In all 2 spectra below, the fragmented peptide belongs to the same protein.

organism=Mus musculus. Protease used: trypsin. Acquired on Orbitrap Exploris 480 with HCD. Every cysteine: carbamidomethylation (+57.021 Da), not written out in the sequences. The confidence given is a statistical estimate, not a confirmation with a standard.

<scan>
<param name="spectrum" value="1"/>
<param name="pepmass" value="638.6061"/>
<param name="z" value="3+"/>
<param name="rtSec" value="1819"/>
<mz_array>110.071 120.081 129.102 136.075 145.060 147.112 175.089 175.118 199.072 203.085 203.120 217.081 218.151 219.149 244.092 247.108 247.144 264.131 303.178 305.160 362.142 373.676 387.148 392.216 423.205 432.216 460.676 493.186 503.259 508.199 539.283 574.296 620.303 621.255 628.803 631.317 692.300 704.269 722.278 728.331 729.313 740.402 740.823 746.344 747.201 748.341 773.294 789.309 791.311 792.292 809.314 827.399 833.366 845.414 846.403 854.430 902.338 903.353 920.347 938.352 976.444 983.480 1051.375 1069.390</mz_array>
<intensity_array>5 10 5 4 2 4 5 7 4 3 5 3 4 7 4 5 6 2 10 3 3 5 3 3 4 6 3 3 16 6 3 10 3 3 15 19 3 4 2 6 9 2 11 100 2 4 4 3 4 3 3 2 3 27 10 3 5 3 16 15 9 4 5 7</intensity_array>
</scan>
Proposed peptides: {"MAGTMETSEMVN[+0.9840]GAAEQR": "99%"}
Fragment assignments:
  746.344 y7
  845.414 y8
  631.317 y6
  503.259 y4
  920.347 b9-H2O
  938.352 b9
  303.178 y2
  574.296 y5
  729.313 y7-NH3
  976.444 y9
  1069.390 b10
  175.118 y1
  432.216 y3
  728.331 y7-H2O
  1051.375 b10-H2O
  175.089 a2
  373.676 y7++
  423.205 y8++
  791.311 b8-H2O
  704.269 b7-H2O
  199.072 int. SE-H2O
  244.092 int. N[+0.9840]GA
  217.081 int. SE
  203.085 b2
  809.314 b8
  827.399 y8-H2O
  722.278 b7

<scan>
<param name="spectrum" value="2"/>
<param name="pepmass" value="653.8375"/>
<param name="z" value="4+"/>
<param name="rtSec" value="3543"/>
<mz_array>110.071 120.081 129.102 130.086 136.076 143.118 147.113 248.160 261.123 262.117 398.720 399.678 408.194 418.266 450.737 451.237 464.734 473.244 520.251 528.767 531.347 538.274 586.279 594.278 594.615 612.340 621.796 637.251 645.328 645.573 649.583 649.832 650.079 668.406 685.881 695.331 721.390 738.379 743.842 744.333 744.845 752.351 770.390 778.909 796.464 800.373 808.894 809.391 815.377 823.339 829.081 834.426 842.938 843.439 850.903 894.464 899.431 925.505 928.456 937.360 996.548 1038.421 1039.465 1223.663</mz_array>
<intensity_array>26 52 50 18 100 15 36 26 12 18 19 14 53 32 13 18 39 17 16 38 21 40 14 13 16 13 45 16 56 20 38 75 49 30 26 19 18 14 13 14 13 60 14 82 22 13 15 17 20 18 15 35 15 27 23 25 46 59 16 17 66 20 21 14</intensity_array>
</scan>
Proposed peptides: {"KSNAHYNLQN[+0.9840]AFNLAEQHLGLTK": "99%"}
Fragment assignments:
  136.076 imm. Y
  778.909 y14++
  649.832 p-NH3++++ 13C
  996.548 y9
  752.351 b13++
  925.505 y8
  408.194 b7++
  120.081 imm. F
  129.102 y1-H2O
  650.079 p-NH3++++ 13C2
  621.796 b11++
  538.274 b5
  464.734 b8++
  649.583 p-NH3++++
  528.767 b9++
  147.113 y1
  834.426 y15-NH3++
  418.266 y4
  668.406 y6
  843.439 y15++ 13C
  685.881 y12++
  248.160 y2
  110.071 imm. H
  796.464 y7
  531.347 y5
  815.377 b7
  695.331 b12++
  721.390 y13++
  130.086 y1-NH3
  262.117 int. FN
  809.391 b14++ 13C
  520.251 b9-NH3++
  928.456 b8
  842.938 y15++
  808.894 b14++
  399.678 b7-NH3++
  1223.663 y11
  586.279 b10++
  770.390 y14-NH3++
  612.340 y11++
  800.373 b14-NH3++
  743.842 b13-NH3++
  261.123 b5-NH3++

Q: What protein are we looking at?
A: Spectrin beta chain, non-erythrocytic 1 (Sptbn1, Q62261).